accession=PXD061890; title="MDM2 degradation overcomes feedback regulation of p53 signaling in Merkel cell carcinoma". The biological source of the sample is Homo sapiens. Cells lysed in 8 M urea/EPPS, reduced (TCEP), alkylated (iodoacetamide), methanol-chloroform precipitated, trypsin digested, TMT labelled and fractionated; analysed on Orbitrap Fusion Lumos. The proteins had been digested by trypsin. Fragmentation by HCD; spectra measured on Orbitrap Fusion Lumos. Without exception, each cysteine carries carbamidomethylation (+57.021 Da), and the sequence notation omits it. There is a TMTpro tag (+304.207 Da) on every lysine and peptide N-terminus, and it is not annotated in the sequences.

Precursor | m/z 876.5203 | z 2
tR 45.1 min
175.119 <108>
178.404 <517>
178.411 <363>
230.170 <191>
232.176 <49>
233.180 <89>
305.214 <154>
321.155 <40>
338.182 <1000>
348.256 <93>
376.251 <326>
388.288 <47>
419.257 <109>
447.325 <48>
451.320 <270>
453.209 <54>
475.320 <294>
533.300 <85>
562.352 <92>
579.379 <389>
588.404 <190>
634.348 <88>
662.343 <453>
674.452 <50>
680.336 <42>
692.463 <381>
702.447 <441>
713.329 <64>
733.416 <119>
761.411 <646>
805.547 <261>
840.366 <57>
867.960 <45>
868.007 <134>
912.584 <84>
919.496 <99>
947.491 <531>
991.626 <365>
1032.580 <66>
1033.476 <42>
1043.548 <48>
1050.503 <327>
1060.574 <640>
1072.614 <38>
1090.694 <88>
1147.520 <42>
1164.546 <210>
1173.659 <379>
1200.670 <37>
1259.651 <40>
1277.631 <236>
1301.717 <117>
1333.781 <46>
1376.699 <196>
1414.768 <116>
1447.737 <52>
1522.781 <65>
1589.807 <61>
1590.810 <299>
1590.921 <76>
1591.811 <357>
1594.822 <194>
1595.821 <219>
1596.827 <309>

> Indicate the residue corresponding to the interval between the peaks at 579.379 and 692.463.
Measured gap 113.084 versus residue mass 113.084: a match to leucine or isoleucine (L/I).

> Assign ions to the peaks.
y1 +K: 451.320
y2 +Q: 579.379
y3 +I: 692.463
y4 +L: 805.547
y5 +W: 991.626
y6 +V: 1090.694
y8 +NE: 1333.781
b1 +N: 419.257
b2 +N: 533.300
b3 +E: 662.343
b4 +V: 761.411
b5 +W: 947.491
b6 +L: 1060.574
b7 +I: 1173.659
b8 +Q: 1301.717
y2-NH3: 562.352
y3-H2O: 674.452
b6-NH3: 1043.548
a3: 634.348
a4: 733.416
a5: 919.496
a6: 1032.580
prec-NH3++: 868.007
whole tag: 305.214

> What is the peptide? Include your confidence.
NNEVWLIQK (prob. 99%)
Likely also present: AVLNPLCQVDYR [z=2] - y1 175.119, y2 338.182, y3 453.209, b2 475.320, b3 588.404, y5 680.336, b4 702.447, y6 840.366, b6 912.584, y8 1050.503, b7 1072.614, y9 1164.546, b8 1200.670, y10 1277.631, y11 1376.699, b10 1414.768